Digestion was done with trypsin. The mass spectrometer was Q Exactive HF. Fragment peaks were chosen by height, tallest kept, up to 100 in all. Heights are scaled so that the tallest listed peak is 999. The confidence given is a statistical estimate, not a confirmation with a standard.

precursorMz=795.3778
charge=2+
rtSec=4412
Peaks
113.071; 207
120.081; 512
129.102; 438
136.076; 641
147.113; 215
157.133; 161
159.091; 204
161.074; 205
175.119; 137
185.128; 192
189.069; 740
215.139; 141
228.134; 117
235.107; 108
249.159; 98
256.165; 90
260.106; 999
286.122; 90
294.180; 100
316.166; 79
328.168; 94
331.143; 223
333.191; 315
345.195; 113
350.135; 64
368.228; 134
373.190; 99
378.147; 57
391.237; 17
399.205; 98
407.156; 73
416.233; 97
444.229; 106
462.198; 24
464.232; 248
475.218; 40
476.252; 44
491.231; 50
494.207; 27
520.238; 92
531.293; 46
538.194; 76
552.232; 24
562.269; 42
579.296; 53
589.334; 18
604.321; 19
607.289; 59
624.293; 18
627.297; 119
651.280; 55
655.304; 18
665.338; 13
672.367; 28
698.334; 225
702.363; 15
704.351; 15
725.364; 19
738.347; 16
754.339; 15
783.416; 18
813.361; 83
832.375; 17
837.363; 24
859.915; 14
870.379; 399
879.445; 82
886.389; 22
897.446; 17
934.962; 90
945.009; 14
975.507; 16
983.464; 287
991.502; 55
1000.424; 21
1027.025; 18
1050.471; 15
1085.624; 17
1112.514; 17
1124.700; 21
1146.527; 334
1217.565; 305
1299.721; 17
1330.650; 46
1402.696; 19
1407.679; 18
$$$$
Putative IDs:
* GMALAYLGDAYMWK (confidence 99%)
Mods: none; Formula: C74H108N16O19S2; Theoretical neutral mass: 1588.7418 Da; Precursor mass error: -0.5 ppm; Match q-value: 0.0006; Neutral mass: 1588.741 Da
Peak labels:
mz,ion
129.10,y1-H2O
136.08,Imm-Y
147.11,y1
157.13,AL-CO internal
159.09,Imm-W
161.07,a2
185.13,AL internal
189.07,b2
235.11,AY internal
256.17,ALA internal
260.11,b3
316.17,y2-NH3
333.19,y2
345.20,a4
350.14,DAY internal
373.19,b4
407.16,GDAY internal
416.23,a5
444.23,b5
464.23,y3
579.30,a6
607.29,b6
627.30,y4
698.33,y5
702.36,b7-H2O
813.36,y6
870.38,y7
983.46,y8
1146.53,y9
1217.57,y10
1330.65,y11